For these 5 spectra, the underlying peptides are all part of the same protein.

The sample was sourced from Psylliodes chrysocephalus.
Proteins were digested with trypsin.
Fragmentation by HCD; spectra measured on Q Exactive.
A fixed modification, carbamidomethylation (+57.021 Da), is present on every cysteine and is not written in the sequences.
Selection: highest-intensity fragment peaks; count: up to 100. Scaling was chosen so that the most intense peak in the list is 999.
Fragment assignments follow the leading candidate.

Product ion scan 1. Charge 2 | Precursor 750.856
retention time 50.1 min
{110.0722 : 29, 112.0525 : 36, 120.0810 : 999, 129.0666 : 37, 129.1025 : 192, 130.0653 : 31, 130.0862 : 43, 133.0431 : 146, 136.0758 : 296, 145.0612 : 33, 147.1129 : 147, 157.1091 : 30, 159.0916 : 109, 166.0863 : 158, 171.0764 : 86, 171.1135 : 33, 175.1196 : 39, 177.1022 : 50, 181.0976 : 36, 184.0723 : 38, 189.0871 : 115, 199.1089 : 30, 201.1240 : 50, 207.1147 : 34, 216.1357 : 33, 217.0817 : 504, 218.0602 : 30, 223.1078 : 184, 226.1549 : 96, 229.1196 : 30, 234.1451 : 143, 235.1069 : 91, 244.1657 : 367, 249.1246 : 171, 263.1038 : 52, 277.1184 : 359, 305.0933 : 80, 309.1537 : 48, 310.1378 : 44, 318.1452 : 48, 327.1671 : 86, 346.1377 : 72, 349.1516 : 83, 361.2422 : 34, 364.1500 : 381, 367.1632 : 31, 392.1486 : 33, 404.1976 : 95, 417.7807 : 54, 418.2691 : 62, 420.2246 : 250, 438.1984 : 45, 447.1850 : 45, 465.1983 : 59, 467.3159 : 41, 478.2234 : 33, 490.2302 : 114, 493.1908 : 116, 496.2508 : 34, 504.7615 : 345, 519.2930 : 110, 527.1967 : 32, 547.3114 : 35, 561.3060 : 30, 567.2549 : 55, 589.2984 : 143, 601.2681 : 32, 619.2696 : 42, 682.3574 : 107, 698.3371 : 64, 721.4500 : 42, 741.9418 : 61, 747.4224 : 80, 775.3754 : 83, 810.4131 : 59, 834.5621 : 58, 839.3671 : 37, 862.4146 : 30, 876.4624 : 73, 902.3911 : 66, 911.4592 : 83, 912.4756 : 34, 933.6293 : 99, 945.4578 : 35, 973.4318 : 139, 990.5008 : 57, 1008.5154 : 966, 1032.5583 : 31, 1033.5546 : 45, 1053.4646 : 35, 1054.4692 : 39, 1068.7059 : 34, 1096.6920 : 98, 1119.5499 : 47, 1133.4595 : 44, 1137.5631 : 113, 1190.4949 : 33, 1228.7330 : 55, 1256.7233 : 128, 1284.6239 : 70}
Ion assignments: y1 +K 147.1129, y2 +S 234.1451, y3 +W 420.2246, y4 +V 519.2930, y5 +Y 682.3574, y6 +Q 810.4131, y7 +T 911.4592, y8 +P 1008.5154, y8++ 504.7615, y9 +E 1137.5631, y10 +F 1284.6239, b2 +TD 217.0817, b3 +F 364.1500, b4 +E 493.1908, y1-H2O 129.1025, y1-NH3 130.0862, y2-H2O 216.1357, y8-H2O 990.5008, y8-NH3++ 496.2508, y9-H2O 1119.5499, b3-H2O 346.1377, a2 189.0871, a4 465.1983, int(PT-CO) 171.1135, int(PT-H2O) 181.0976, int(PT) 199.1089, int(DF-CO) 235.1069, int(FE-CO) 249.1246, int(DF) 263.1038, int(FE) 277.1184, int(PTQ-H2O) 309.1537, int(PTQ) 327.1671, int(DFE) 392.1486, int(PTQY) 490.2302, int(PTQYV) 589.2984, int(PTQYVW) 775.3754, Imm-F 120.0810, Imm-Y 136.0758, Imm-W 159.0916
Proposed sequence: TDFEPTQYVWSK 99%

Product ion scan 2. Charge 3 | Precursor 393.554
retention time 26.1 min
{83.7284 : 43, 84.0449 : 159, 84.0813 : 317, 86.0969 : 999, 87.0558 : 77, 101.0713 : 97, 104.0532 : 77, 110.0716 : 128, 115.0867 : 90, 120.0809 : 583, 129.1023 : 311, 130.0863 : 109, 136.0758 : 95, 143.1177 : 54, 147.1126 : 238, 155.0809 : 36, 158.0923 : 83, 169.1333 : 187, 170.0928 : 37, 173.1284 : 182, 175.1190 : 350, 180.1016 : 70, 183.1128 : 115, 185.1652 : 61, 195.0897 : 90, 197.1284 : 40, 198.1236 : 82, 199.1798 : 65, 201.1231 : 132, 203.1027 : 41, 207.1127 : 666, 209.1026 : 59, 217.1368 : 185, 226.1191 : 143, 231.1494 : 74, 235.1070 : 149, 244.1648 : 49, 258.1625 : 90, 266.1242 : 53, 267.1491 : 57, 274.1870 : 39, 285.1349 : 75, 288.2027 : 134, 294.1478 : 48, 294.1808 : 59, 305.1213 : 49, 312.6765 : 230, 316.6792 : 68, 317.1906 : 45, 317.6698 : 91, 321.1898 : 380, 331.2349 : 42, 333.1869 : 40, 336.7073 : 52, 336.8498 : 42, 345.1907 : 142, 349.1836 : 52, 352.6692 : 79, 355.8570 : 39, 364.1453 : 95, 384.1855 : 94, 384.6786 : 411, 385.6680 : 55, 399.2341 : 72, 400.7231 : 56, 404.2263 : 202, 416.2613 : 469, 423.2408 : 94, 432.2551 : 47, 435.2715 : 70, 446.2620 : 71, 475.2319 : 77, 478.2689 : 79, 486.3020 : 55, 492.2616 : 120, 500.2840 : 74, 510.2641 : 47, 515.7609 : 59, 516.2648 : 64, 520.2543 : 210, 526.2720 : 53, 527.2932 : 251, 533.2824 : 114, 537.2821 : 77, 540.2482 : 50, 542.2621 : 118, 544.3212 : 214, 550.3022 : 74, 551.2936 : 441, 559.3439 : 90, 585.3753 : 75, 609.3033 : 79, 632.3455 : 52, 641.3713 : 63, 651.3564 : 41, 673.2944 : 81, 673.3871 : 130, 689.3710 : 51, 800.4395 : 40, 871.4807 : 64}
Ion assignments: y1 +R 175.1190, y3 +LF 435.2715, y4 +D 550.3022, y6 +HL 800.4395, y6++ 400.7231, y7 +A 871.4807, y8+++ +H 336.8498, y9++ +G 533.2824, y9+++ 355.8570, b5 516.2648, y1-NH3 158.0923, a2 143.1177, int(GHA) 266.1242, Imm-L/I 86.0969, Imm-H 110.0716, Imm-F 120.0809
Proposed sequence: IGHAHLDLFR 99%
Probable second peptide in the scan: SFFSAAR (2+), giving b2 235.1070, y3 317.1906, y4 404.2263, b5 540.2482, y5 551.2936

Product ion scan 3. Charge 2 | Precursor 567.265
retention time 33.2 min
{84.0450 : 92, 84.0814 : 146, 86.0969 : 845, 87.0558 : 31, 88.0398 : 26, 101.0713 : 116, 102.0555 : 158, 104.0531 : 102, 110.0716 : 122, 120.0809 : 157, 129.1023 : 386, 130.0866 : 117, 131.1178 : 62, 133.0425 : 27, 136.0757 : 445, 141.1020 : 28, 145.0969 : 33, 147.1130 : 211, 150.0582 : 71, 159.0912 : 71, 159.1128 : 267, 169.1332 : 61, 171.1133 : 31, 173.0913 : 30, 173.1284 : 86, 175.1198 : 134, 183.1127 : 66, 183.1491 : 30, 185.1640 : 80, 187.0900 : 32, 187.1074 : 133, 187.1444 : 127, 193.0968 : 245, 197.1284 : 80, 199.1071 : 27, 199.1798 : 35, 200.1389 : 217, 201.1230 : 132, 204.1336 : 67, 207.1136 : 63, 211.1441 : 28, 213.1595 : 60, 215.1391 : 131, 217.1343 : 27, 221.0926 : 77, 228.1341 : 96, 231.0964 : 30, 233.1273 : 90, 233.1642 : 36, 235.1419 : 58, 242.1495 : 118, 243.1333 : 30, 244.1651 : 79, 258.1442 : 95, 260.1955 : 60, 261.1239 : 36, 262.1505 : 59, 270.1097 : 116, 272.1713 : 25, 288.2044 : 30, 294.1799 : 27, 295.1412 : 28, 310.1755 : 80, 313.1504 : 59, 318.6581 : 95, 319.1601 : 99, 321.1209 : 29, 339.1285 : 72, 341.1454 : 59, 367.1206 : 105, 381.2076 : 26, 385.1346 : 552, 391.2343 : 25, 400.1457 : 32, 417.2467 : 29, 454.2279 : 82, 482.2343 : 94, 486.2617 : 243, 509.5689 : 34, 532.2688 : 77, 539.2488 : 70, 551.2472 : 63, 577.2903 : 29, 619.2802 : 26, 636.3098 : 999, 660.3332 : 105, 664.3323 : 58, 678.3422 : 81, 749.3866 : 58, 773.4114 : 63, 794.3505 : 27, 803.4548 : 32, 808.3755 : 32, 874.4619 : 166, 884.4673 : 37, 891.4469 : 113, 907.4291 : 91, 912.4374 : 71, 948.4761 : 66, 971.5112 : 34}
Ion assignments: y1 +R 175.1198, y2 +S 262.1505, y4 +YN 539.2488, y5 +P 636.3098, y5++ 318.6581, y6 +L 749.3866, b3 +[Gln->pyro-Glu]-QGT 270.1097, b4 +D 385.1346, y5-NH3 619.2802, b4-H2O 367.1206, a1 84.0450, Imm-L/I 86.0969, Imm-N 87.0558, Imm-D 88.0398, Imm-Q 101.0713, Imm-Y 136.0757
Proposed sequence: [Gln->pyro-Glu]-QGTDLPYNSR 98%

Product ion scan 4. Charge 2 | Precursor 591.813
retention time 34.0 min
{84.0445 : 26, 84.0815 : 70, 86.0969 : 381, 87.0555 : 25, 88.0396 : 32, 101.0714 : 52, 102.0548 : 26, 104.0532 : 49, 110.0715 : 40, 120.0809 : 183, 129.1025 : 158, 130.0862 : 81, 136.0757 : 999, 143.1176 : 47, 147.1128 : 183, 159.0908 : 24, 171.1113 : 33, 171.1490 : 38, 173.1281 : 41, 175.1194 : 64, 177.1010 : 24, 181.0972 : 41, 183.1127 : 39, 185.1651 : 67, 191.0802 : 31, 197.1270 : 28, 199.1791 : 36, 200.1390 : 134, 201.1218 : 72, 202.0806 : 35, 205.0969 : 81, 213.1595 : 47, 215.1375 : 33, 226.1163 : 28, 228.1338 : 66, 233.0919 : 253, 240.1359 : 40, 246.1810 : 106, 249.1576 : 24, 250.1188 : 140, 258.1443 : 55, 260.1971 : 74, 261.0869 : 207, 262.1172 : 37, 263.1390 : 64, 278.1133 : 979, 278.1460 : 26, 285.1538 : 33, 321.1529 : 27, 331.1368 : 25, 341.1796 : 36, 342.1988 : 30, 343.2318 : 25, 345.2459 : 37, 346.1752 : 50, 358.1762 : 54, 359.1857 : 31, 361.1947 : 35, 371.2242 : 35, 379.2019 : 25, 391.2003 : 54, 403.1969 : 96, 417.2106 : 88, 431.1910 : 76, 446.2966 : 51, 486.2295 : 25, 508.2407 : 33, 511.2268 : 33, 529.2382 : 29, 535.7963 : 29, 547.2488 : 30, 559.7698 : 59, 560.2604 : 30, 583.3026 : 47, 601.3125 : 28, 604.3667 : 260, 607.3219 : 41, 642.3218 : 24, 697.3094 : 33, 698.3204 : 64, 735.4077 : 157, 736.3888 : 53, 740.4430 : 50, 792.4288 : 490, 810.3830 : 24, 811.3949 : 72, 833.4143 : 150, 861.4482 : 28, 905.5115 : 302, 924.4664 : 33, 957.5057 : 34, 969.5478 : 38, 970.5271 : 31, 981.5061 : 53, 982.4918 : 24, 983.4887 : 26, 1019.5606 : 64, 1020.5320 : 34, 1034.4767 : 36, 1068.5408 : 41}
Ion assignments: y1 +K 147.1128, y2 +V 246.1810, y3 +V 345.2459, y4 +T 446.2966, y6 +GT 604.3667, y7 +M 735.4077, y8 +G 792.4288, y9 +L 905.5115, y10 +N 1019.5606, b2 +YN 278.1133, b3 +L 391.2003, y1-H2O 129.1025, y1-NH3 130.0862, b2-NH3 261.0869, b4-NH3 431.1910, a2 250.1188, p-NH3++ 583.3026, int(LG-CO) 143.1176, int(LG) 171.1113, int(TV-CO) 173.1281, int(TV-H2O) 183.1127, int(NL-CO) 200.1390, int(TV) 201.1218, int(NL) 228.1338, int(NLG) 285.1538, Imm-K-NH3 84.0815, Imm-L/I 86.0969, Imm-N 87.0555, Imm-M 104.0532, Imm-Y 136.0757
Proposed sequence: YNLGMGTTVVK 99%

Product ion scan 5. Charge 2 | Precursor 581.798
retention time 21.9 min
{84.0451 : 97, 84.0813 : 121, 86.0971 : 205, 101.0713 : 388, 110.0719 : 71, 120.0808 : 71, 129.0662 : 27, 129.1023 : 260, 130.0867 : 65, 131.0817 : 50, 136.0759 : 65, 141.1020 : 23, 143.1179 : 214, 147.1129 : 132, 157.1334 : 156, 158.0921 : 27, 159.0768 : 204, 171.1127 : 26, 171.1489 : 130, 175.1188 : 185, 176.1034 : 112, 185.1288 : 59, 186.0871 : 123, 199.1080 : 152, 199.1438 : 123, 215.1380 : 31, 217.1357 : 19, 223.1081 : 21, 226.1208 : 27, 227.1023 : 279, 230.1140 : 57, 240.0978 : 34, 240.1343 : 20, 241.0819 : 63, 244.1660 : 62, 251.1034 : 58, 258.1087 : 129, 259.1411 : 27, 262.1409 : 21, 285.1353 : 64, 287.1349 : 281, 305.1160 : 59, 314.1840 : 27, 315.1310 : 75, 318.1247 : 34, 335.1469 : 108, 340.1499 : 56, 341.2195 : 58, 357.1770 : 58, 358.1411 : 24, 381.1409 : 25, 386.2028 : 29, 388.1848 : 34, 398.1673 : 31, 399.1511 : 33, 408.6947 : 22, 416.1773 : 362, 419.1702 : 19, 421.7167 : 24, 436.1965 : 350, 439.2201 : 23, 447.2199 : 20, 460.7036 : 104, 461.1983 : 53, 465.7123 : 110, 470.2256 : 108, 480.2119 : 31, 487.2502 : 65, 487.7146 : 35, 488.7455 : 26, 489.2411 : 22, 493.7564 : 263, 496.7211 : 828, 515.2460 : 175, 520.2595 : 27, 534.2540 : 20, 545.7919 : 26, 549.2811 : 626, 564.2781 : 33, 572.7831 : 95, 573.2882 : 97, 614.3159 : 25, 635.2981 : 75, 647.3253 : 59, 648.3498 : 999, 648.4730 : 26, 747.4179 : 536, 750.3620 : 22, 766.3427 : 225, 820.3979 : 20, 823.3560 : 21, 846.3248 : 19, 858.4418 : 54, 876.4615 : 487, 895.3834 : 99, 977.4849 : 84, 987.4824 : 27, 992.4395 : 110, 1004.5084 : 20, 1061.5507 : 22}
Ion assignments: y1 +R 175.1188, y2 +C 335.1469, y3 +T 436.1965, y4 +L 549.2811, y5 +V 648.3498, y6 +V 747.4179, y7 +E 876.4615, b2 +TG 159.0768, b3 +Q 287.1349, b4 +E 416.1773, b5 +V 515.2460, b6 +V 614.3159, y1-NH3 158.0921, y2-NH3 318.1247, y3-NH3 419.1702, y7-H2O 858.4418, y8-H2O++ 493.7564, b4-H2O 398.1673, b4-NH3 399.1511, a2 131.0817, a3 259.1411, a4 388.1848, a5 487.2502, p-NH3++ 573.2882, int(VV-CO) 171.1489, int(GQ) 186.0871, int(VV) 199.1438, int(LT) 215.1380, int(QE-CO) 230.1140, int(QE-H2O) 240.0978, int(QE) 258.1087, int(GQE) 315.1310, int(QEV) 357.1770, Imm-E-H2O 84.0451, Imm-L/I 86.0971, Imm-Q 101.0713
Proposed sequence: TGQEVVLTCR 99%

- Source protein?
  Basement membrane-specific heparan sulfate proteoglycan core protein (PSYICH_LOCUS13547, A0A9P0D2X8).